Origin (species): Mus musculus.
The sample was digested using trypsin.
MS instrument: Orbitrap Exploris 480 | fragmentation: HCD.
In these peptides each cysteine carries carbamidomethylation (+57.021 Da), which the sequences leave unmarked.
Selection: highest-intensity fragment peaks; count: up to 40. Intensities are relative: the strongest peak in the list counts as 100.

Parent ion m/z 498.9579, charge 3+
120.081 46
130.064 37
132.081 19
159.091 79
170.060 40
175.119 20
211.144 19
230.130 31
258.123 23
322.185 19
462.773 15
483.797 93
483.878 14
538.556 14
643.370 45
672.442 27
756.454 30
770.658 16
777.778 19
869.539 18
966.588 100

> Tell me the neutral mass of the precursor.
Using (m/z − 1.00728) × 3, the mass is 1493.852 Da.

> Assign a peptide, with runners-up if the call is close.
WAASLPLLHLAFR
Match probability: 99%
Runners-up: none found

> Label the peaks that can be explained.
F immonium: 120.081
W immonium: 159.091
y1: 175.119
internal-LP: 211.144
a2: 230.130
b2: 258.123
y2: 322.185
y8^2+: 483.797
y5: 643.370
y6: 756.454
y7: 869.539
y8: 966.588

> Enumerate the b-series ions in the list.
b2.